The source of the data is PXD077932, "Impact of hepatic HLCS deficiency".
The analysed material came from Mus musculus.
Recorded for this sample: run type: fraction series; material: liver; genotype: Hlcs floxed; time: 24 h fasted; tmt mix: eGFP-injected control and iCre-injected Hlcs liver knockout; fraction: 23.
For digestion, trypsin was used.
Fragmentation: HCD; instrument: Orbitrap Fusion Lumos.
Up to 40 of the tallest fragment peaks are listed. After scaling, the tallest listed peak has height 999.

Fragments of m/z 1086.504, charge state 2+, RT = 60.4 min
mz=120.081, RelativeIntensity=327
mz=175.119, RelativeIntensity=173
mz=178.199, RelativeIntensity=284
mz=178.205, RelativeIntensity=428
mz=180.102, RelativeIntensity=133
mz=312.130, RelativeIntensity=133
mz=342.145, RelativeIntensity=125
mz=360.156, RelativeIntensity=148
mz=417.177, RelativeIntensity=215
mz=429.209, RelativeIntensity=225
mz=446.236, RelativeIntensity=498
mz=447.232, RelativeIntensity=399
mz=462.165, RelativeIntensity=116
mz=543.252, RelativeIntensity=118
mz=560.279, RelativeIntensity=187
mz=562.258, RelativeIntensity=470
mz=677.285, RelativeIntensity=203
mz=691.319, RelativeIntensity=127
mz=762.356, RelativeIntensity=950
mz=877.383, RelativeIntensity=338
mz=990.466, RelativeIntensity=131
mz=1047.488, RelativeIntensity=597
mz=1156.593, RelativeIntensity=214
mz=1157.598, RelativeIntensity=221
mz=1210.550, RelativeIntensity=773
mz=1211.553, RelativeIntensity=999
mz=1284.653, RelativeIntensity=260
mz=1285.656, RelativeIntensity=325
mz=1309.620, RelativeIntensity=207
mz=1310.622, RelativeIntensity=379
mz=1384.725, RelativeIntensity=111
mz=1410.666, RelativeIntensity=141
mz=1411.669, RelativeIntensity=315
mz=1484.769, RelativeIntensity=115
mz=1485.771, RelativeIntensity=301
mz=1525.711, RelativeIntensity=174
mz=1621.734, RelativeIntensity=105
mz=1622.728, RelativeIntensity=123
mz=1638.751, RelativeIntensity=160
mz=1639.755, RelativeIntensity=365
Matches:
1) ETFGVNNTVYGIDAMNPSSR [almost certain, 99%]
Modifications: none; Chemical formula: C92H142N26O33S; Share of listed intensity explained: 47%; Bonds covered: 10 of 19; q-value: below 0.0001; Order not fixed by the main ion series: E1-V5, N6-T8, D13-A14, P17-S19
Fragment annotation: y11+i = 1211.55, y11 = 1210.55, y10 = 1047.49, y4 = 446.24, y8 = 877.38, immonium F = 120.08, y4-17 = 429.21, b4-18 = 417.18, y12 = 1309.62, y5 = 560.28, y1 = 175.12, y15 = 1638.75, b3-18 = 360.16, y9 = 990.47, y6 = 691.32, y15-17+i = 1622.73, y5-17 = 543.25, y15-17 = 1621.73